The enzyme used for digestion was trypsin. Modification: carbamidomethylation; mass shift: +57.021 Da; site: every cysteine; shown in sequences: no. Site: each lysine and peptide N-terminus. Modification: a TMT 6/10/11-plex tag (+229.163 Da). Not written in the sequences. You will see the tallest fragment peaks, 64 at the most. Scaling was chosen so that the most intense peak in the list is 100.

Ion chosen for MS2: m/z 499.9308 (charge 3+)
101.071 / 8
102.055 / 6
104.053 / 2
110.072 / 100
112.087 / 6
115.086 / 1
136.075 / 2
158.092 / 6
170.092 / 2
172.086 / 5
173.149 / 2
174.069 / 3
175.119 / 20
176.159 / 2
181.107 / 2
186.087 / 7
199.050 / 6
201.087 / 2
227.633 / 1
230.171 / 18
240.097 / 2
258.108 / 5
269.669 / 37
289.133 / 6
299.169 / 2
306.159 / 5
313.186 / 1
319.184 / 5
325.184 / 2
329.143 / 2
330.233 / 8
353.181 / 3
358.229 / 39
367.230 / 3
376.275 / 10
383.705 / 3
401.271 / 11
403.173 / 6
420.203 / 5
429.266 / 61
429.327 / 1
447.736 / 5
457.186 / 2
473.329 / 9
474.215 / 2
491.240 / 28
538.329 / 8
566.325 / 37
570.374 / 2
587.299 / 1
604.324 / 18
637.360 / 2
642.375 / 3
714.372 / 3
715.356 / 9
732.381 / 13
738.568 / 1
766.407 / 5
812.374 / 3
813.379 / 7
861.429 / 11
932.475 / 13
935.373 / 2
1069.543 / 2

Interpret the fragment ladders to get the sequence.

The neutral mass calculated from the precursor m/z 499.9308 and charge 3+ is 1496.771 Da.

Reading from the C-terminal end, the y series starts at water plus a proton (19.018):
y1 175.119: +156.101 = R
y2 306.159: +131.040 = M
y3 420.203: +114.044 = N
y4 491.240: +71.037 = A
y5 604.324: +113.084 = L/I
y6 732.381: +128.057 = Q
y7 861.429: +129.048 = E
Last y -> MH+ (whole peptide): 636.35 = a stretch of undetermined residues

b-ion ladder, read starting at the N-terminus, from a single proton (1.007):
b1 358.229: +357.222 = Q with the terminal +229.16
b2 429.266: +71.037 = A
b3 566.325: +137.059 = H
b4 637.360: +71.035 = A
b5 766.407: +129.047 = E

The spectrum matches QAHAEQLANMR, whose calculated mass is 1496.772 Da. The masses do not tell L from I, so that choice is not read from the ladders.

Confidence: secure, 99%
Fragment matches: 175.119 (y1), 306.159 (y2), 420.203 (y3), 491.240 (y4), 604.324 (y5), 732.381 (y6), 861.429 (y7), 358.229 (b1), 429.266 (b2), 566.325 (b3), 637.360 (b4), 319.184 (b4 2+), 766.407 (b5), 383.705 (b5 2+), 447.736 (b6 2+), 158.092 (y1-NH3), 289.133 (y2-NH3), 403.173 (y3-NH3), 474.215 (y4-NH3), 587.299 (y5-NH3), 715.356 (y6-NH3), 330.233 (a1), 401.271 (a2), 538.329 (a3), 186.087 (internal AN), 201.087 (internal AE), 240.097 (internal EQ-H2O), 258.108 (internal EQ), 299.169 (internal LAN), 313.186 (internal QLA), 329.143 (internal AEQ), 101.071 (immonium Q), 102.055 (immonium E), 104.053 (immonium M), 110.072 (immonium H), 112.087 (immonium R-NH3), 230.171 (whole tag)